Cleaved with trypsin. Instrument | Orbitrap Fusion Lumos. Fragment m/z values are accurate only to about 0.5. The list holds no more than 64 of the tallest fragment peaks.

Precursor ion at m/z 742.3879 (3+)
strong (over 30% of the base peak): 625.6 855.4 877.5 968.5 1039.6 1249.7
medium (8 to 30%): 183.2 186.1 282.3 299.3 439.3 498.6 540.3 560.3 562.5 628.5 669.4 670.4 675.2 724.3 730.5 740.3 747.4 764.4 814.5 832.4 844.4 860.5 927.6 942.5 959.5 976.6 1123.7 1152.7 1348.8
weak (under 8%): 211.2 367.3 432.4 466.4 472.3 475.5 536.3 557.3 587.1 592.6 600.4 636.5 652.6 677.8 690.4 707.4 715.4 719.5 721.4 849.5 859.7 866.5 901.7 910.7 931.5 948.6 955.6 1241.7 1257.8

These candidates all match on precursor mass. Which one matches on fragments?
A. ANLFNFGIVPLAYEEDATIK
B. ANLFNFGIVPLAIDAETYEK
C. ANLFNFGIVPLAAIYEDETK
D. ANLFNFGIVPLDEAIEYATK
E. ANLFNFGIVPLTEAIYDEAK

The answer is B. b and y ion matches: 16 for A, 20 for B, 15 for C, 14 for D and 13 for E.

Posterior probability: 0.99
Fragment assignments:
- 186.1: b2
- 299.3: b3
- 439.3: y3
- 540.3: y4
- 560.3: b5
- 625.6: y11++
- 669.4: y5
- 670.4: y5 13C
- 675.2: y12++
- 690.4: b6-NH3
- 707.4: b6
- 740.3: y6
- 747.4: b7-NH3
- 764.4: b7
- 849.5: a8
- 855.4: y7
- 860.5: b8-NH3
- 877.5: b8
- 948.6: a9
- 959.5: b9-NH3
- 968.5: y8
- 976.6: b9
- 1039.6: y9
- 1152.7: y10
- 1249.7: y11
- 1257.8: b12
- 1348.8: y12